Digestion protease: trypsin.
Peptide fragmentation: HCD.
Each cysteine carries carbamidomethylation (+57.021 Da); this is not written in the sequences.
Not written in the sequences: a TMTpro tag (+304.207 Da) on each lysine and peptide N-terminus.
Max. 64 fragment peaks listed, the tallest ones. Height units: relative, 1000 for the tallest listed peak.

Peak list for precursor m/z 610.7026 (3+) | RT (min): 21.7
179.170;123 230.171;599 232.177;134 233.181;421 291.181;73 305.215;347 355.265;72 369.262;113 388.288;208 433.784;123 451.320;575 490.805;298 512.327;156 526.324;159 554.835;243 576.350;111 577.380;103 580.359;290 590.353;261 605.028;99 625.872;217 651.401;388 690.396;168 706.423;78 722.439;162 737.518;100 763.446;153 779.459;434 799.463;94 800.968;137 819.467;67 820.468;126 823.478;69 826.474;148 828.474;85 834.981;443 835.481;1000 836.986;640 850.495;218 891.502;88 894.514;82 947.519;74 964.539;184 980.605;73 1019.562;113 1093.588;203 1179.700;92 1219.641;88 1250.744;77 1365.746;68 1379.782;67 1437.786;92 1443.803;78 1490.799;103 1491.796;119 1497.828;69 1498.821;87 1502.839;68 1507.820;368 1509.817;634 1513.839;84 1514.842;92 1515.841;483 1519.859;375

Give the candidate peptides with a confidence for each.
KENAGAAEK
Posterior probability: 0.99

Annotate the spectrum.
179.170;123 [?] 230.171;599 [?] 232.177;134 [?] 233.181;421 [?] 291.181;73 [?] 305.215;347 [cleaved tag] 355.265;72 [?] 369.262;113 [b1 2+] 388.288;208 [?] 433.784;123 [b2 2+] 451.320;575 [y1] 490.805;298 [b3 2+] 512.327;156 [?] 526.324;159 [b4 2+] 554.835;243 [b5 2+] 576.350;111 [?] 577.380;103 [?] 580.359;290 [y2] 590.353;261 [b6 2+] 605.028;99 [p-NH3 3+] 625.872;217 [b7 2+] 651.401;388 [y3] 690.396;168 [b8 2+] 706.423;78 [?] 722.439;162 [y4] 737.518;100 [b1] 763.446;153 [?] 779.459;434 [y5] 799.463;94 [?] 800.968;137 [?] 819.467;67 [?] 820.468;126 [?] 823.478;69 [?] 826.474;148 [?] 828.474;85 [?] 834.981;443 [?] 835.481;1000 [?] 836.986;640 [?] 850.495;218 [y6] 891.502;88 [?] 894.514;82 [?] 947.519;74 [y7-NH3] 964.539;184 [y7] 980.605;73 [b3] 1019.562;113 [?] 1093.588;203 [y8] 1179.700;92 [b6] 1219.641;88 [?] 1250.744;77 [b7] 1365.746;68 [?] 1379.782;67 [b8] 1437.786;92 [?] 1443.803;78 [?] 1490.799;103 [?] 1491.796;119 [?] 1497.828;69 [?] 1498.821;87 [?] 1502.839;68 [?] 1507.820;368 [?] 1509.817;634 [?] 1513.839;84 [?] 1514.842;92 [?] 1515.841;483 [?] 1519.859;375 [?]

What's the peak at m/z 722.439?
mz=722.439; ion=y4; description=the last 4 residues (AAEK), charge 1+

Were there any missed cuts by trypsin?
Cleavage was missed after K1, for a total of 1.